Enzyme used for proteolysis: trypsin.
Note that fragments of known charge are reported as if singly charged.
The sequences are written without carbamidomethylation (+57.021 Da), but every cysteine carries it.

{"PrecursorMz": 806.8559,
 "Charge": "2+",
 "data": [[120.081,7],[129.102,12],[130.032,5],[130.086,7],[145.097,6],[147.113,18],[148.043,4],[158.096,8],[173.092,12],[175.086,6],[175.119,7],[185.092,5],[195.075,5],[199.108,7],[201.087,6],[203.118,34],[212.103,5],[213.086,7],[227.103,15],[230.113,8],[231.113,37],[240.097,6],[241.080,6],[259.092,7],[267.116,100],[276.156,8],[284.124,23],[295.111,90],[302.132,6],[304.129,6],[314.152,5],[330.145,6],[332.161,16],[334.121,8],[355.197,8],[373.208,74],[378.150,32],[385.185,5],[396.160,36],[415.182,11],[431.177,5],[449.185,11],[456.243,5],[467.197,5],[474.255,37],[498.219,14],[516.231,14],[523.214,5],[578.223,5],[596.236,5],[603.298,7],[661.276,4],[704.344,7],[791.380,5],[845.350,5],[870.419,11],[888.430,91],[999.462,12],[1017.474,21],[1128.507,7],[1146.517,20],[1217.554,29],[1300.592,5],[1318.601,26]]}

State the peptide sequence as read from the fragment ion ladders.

Precursor at m/z 806.8559 and 2+, hence neutral mass 1611.697 Da.

Stepping through the y ions from the C-terminus, beginning from water plus a proton (19.018):
y1 147.113: +128.095 = K
y2 276.156: +129.043 = E
y3 373.208: +97.052 = P
y4 474.255: +101.047 = T
y5 603.298: +129.043 = E
y6 704.344: +101.046 = T
y7 791.380: +87.036 = S
y8 888.430: +97.050 = P
y9 1017.474: +129.044 = E
y10 1146.517: +129.043 = E
y11 1217.554: +71.037 = A
y12 1318.601: +101.047 = T
From the last y ion up to MH+: 294.10 = tentatively F + M(+15.99), or M + Y, order unknown

b ions in order from the N-terminus, measured from a proton (1.007):
b2 295.111: +294.104 = tentatively F + M(+15.99), or M + Y, order unknown
b3 396.160: +101.049 = T
b4 467.197: +71.037 = A
b5 596.236: +129.039 = E

That gives {294.104}TAEEPSTETPEK; these steps do not settle the rest.

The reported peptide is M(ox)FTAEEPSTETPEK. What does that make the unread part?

294.104 = M(ox)F (calculated 294.104)
Peptide mass: 1611.697 Da (calculated).

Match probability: 99%
Labelled peaks:
267.116: a2
888.430: y8
295.111: b2
373.208: y3
474.255: y4
231.113: b2-CH4SO
396.160: b3
378.150: b3-H2O
1217.554: y11
1318.601: y12
1017.474: y9
1146.517: y10
147.113: y1
332.161: b3-CH4SO
227.103: EP internal
516.231: PSTET internal
999.462: y9-H2O
129.102: y1-H2O
173.092: TA internal
415.182: EPST internal
449.185: b4-H2O
870.419: y8-H2O
276.156: y2
355.197: y3-H2O
704.344: y6
1128.507: y10-H2O
130.086: y1-NH3
199.108: TP internal
120.081: imm(F)
603.298: y5
259.092: EE internal
241.080: EE-H2O internal
201.087: AE internal
145.097: TA-CO internal
596.236: b5
1300.592: y12-H2O
185.092: PS internal
467.197: b4
456.243: y4-H2O
791.380: y7
431.177: TAEE internal
578.223: b5-H2O